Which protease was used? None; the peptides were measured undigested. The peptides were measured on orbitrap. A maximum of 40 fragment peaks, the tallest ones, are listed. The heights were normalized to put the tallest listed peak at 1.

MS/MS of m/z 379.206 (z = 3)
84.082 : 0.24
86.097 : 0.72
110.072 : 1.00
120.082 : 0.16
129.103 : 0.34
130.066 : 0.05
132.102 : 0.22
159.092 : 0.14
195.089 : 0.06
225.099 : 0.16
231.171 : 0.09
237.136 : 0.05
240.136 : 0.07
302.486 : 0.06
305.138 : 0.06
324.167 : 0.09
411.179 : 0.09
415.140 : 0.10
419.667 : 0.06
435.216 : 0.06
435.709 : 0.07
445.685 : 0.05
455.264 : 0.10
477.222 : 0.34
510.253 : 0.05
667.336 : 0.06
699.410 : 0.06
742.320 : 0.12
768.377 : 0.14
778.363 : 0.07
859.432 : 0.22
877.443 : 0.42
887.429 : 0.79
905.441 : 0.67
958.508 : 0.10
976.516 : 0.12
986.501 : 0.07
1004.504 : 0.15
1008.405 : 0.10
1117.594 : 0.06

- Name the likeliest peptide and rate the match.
  #1 HTQKWSHVL	firm

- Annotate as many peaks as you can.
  [(84.082, "K-NH3 immonium"), (86.097, "L/I immonium"), (110.072, "H immonium"), (132.102, "y1"), (159.092, "W immonium"), (225.099, "internal SH"), (231.171, "y2"), (237.136, "internal HV"), (324.167, "internal SHV"), (411.179, "internal WSH"), (455.264, "y4"), (768.377, "b6"), (877.443, "a7"), (887.429, "b7-H2O"), (905.441, "b7"), (976.516, "a8"), (986.501, "b8-H2O"), (1004.504, "b8")]

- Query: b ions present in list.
  b6, b7 and b8.